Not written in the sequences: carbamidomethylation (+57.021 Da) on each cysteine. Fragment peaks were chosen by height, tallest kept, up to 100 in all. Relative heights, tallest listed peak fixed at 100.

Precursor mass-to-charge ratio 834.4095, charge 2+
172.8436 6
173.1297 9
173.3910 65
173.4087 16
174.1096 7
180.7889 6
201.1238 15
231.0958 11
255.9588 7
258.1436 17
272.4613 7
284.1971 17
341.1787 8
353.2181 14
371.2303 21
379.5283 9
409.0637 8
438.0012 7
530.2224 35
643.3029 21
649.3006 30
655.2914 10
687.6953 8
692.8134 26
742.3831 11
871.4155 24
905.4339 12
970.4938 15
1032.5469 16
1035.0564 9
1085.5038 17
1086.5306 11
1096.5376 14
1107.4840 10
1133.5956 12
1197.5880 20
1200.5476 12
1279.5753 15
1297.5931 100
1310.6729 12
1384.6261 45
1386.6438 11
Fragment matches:
* 530.22 = y5
* 643.30 = y6 +L
* 742.38 = y7 +V
* 871.42 = y8 +E
* 970.49 = y9 +V
* 1085.50 = y10 +D
* 1200.55 = y11 +D
* 1297.59 = y12 +P
* 649.30 = y12²⁺
* 1384.63 = y13 +S
* 692.81 = y13²⁺
* 284.20 = b3 +LGI
* 371.23 = b4 +S
* 1279.58 = y12-H2O
* 353.22 = b4-H2O
* 173.13 = int(IS-CO)
* 201.12 = int(IS)
* 258.14 = int(GIS)
* 655.29 = int(PDDVEV)
Ranking:
#1 LGISPDDVEVLHSDTA (confidence 99%)
Modified residues: none | Molecular formula: C71H114N18O28 | Theoretical neutral mass: 1666.8050 Da | Error: -0.3 ppm | Cleavages seen: 9 of 15 | Order not fixed by the main ion series: L1-I3, H12-A16

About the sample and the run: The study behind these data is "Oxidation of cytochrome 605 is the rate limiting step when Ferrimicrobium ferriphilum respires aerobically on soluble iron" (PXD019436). The sample comes from Ferrimicrobium acidiphilum DSM 19497. Sample details: run type: fraction series; strain: DSM 19497; material: cells; fraction: basic reverse phase fraction 06. Proteins were proteolysed with trypsin. Run on Orbitrap Fusion, fragmented with HCD.